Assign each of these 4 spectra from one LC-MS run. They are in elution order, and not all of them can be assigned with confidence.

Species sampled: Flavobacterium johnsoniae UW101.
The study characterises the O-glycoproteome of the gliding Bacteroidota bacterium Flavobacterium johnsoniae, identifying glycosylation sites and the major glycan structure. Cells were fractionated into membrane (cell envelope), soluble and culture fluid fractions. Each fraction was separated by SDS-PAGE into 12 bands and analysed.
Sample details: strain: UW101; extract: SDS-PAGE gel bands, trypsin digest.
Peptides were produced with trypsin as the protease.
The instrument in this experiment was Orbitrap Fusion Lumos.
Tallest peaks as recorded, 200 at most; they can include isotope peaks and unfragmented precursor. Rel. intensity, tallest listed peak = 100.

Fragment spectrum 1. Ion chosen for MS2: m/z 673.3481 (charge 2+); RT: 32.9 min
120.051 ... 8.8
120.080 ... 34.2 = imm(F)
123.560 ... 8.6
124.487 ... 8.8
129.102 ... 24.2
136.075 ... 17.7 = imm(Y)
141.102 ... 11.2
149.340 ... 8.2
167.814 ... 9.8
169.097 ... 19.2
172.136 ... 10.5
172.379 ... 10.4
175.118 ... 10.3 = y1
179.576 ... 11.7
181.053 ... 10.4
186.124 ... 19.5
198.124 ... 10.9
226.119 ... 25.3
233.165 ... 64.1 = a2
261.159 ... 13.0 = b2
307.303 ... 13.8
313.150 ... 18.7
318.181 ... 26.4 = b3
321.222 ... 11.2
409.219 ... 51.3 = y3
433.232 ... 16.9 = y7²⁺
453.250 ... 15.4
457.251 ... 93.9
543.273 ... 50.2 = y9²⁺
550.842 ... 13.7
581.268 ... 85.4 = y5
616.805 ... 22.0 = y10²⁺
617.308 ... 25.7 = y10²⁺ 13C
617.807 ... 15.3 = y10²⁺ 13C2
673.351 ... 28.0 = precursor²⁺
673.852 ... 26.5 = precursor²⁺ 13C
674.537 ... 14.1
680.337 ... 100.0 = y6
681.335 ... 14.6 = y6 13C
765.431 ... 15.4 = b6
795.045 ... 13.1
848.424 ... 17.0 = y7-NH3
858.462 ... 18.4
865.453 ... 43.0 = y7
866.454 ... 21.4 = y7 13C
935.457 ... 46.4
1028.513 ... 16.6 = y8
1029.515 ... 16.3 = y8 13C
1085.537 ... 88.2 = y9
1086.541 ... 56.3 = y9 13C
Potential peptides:
1. LFGYK[+57.0215]VGDFSR, probability 0.75

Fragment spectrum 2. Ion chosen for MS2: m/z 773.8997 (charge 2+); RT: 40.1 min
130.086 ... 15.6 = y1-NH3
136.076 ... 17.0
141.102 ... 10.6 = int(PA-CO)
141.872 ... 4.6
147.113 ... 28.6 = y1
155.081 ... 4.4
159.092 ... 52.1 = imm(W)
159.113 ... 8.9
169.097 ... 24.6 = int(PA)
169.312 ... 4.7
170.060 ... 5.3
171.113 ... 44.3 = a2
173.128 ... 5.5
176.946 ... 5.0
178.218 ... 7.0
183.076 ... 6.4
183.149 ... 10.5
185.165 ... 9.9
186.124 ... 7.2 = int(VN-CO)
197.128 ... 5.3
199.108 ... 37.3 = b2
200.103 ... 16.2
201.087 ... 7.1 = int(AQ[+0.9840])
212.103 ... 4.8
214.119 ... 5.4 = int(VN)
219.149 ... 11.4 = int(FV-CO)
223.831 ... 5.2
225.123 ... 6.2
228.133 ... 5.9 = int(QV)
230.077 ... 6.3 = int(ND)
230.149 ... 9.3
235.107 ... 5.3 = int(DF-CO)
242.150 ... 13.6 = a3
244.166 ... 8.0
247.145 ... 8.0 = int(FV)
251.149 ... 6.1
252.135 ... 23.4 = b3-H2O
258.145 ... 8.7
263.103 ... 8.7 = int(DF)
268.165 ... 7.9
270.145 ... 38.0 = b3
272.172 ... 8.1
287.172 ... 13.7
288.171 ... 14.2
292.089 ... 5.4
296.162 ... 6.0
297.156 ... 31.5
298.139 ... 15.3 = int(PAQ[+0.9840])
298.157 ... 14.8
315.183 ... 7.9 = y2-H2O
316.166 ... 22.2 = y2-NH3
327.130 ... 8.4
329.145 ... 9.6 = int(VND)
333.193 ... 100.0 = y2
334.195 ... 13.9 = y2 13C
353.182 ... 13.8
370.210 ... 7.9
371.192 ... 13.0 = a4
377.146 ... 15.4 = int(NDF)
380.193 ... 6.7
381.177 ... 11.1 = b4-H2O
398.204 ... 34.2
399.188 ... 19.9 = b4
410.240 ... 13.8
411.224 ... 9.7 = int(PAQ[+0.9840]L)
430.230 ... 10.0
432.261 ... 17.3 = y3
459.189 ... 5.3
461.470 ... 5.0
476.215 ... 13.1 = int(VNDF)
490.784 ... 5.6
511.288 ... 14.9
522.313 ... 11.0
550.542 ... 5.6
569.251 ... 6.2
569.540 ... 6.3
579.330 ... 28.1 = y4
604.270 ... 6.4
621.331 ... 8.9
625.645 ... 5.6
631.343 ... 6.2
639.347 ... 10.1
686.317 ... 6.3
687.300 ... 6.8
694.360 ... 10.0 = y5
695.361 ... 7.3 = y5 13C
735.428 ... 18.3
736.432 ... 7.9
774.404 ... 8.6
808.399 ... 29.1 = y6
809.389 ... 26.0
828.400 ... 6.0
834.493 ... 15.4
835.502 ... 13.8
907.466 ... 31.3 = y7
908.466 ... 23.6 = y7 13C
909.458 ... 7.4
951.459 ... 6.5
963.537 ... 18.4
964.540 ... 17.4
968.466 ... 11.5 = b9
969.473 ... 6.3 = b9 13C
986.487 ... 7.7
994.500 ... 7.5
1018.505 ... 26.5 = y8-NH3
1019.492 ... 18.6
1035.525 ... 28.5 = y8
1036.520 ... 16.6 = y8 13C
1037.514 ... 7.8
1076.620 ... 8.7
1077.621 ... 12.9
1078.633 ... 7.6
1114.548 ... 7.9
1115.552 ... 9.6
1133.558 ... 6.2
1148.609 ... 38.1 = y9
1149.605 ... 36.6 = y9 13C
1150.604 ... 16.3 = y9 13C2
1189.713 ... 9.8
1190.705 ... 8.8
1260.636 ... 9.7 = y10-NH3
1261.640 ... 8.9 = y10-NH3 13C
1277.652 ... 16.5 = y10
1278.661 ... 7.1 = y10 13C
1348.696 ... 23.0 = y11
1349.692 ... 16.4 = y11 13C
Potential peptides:
1. TPAQ[+0.9840]LQVNDFVWK, probability 0.90
Molecular formula: C72H107N17O21 | Calculated monoisotopic mass: 1545.7827 Da | Intensity explained: 58% | Bond coverage: 11 of 12 | Protein's organism: Flavobacterium johnsoniae

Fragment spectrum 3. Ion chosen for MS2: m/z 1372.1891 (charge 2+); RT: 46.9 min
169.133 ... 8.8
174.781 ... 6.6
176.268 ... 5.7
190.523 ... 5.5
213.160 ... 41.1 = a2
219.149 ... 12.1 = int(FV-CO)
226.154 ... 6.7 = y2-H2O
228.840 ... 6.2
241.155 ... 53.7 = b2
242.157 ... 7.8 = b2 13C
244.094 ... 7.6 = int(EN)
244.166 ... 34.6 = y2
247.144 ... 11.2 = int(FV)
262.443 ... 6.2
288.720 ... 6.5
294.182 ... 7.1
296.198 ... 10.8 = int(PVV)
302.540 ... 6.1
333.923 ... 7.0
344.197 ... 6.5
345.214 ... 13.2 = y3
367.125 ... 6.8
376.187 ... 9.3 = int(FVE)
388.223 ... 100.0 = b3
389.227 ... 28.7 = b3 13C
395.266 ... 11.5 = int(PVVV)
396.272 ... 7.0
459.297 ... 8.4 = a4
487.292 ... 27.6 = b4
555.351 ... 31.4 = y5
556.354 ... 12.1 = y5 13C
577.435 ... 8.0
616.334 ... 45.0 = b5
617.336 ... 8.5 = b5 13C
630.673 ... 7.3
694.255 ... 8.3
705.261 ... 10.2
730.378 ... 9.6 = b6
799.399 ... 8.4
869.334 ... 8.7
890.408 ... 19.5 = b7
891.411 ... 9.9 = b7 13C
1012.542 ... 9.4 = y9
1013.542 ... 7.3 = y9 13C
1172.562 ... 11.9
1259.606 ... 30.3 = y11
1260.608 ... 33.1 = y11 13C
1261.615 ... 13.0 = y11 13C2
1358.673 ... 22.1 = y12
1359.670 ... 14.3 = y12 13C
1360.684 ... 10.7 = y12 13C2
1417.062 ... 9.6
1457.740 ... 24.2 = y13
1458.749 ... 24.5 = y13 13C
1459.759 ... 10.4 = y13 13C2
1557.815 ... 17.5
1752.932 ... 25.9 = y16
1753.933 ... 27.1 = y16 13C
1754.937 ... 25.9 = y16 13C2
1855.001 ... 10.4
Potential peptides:
1. [+26.0157]-TIFVENC[+57.0215]TPVVVVSC[+57.0215]TQNNPLTPK, probability 0.90
Calculated monoisotopic mass: 2742.3721 Da | Intensity explained: 81% | Bond coverage: 14 of 23 | Protein's organism: Flavobacterium johnsoniae

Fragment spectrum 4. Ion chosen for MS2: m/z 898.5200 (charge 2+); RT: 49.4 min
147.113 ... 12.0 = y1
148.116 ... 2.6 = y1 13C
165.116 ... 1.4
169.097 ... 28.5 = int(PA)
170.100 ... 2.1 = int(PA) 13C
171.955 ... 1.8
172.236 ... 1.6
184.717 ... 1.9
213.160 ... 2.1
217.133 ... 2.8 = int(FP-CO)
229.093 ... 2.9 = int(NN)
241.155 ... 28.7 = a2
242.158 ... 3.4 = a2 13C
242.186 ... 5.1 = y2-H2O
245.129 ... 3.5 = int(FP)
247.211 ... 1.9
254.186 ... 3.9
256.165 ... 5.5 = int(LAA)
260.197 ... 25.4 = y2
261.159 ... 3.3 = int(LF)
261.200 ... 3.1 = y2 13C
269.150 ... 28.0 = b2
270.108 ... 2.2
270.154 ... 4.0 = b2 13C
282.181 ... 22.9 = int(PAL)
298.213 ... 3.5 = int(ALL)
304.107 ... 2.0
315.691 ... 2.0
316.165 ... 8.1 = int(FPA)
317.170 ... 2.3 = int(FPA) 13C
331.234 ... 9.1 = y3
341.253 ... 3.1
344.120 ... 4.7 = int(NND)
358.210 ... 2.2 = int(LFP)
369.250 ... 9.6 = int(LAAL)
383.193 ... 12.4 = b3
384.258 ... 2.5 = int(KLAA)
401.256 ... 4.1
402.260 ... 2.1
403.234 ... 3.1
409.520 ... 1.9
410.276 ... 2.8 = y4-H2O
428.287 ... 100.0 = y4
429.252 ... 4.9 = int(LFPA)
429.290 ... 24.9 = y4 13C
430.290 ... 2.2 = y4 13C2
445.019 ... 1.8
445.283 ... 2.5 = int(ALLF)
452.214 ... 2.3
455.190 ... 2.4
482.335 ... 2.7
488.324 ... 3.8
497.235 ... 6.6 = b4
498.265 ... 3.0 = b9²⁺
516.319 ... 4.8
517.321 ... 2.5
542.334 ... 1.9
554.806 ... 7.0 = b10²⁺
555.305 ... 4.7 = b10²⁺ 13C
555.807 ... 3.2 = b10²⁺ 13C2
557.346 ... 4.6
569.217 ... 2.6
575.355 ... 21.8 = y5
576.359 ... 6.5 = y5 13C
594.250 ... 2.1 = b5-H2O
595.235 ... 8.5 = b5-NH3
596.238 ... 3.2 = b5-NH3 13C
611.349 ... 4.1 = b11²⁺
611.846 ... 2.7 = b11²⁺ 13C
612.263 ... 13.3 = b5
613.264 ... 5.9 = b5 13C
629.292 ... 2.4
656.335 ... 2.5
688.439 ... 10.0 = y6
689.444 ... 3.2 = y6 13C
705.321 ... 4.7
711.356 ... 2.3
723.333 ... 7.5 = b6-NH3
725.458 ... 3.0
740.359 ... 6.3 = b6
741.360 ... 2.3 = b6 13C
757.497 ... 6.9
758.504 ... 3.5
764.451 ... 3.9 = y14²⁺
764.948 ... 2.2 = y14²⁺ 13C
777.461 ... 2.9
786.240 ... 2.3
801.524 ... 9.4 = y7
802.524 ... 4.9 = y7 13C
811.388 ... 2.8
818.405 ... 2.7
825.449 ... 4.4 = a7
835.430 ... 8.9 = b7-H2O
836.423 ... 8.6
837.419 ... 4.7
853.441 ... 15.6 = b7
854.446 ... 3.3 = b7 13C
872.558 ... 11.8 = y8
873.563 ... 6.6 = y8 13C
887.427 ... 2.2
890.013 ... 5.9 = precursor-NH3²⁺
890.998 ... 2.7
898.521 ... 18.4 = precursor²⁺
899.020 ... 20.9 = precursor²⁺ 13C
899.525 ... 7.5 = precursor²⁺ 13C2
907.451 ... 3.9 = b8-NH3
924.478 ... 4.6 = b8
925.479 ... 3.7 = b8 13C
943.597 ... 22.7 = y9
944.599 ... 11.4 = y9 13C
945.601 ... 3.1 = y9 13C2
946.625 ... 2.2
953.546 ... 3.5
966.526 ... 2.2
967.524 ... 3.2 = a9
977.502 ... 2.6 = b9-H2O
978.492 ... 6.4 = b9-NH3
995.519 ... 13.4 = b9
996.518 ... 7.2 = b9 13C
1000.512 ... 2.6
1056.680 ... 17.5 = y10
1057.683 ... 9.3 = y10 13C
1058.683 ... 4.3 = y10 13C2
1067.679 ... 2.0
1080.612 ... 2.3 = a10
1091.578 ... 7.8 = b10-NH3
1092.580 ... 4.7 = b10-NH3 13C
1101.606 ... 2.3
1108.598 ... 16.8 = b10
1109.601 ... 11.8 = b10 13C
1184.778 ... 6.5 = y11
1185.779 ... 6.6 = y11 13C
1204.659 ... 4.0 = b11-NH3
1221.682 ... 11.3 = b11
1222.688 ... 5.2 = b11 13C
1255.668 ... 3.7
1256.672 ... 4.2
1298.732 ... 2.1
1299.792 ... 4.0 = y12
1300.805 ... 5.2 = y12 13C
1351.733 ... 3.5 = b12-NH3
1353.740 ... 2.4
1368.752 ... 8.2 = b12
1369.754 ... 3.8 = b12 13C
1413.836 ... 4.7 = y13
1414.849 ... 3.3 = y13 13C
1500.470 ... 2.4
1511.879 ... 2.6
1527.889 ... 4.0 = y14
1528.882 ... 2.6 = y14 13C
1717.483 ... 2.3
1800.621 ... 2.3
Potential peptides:
1. [+26.0157]-IENNDKLAALLFPALK, probability 0.70